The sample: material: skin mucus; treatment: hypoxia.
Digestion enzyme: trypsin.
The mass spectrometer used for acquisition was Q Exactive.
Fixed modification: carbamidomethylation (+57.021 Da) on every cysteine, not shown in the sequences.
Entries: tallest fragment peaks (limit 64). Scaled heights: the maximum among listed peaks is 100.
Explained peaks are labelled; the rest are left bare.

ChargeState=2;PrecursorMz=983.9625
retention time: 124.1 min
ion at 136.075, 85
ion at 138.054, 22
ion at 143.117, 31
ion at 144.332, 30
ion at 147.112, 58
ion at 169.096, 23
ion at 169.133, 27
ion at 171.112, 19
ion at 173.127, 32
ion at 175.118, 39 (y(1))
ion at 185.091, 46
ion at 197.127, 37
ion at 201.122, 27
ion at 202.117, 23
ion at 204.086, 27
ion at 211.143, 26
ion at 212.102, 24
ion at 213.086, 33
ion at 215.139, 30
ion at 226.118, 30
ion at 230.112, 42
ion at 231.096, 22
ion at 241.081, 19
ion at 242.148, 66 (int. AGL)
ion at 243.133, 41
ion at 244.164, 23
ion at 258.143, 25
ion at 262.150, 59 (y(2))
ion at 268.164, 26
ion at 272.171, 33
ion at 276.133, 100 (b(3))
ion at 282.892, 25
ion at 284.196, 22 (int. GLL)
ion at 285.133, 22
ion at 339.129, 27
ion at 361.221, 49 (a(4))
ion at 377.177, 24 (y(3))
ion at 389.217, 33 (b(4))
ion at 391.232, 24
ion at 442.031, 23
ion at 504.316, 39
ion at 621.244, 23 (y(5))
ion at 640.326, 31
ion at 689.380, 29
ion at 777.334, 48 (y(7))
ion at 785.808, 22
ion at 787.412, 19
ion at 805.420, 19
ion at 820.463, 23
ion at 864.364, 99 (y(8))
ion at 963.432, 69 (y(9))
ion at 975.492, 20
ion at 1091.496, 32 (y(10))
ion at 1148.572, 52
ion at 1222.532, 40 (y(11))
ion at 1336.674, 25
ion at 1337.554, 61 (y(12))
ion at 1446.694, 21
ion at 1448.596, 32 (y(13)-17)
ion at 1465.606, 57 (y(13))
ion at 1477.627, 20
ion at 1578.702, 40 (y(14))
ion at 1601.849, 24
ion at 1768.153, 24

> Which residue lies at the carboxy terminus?
The residue is arginine (R).

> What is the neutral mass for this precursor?
The calculation (m/z − 1.00728) × 2 returns 1965.910 Da.

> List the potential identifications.
FAGLLQDMQVSGVEDDSR (confidence 0.99)

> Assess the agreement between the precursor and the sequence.
Calculated m/z 983.9624 implies an error of +0.1 ppm.

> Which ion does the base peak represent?
The annotation at m/z 276.133 is b(3), which stands for the first 3 residues (FAG), charge 1+.

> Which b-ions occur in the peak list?
b3 and b4.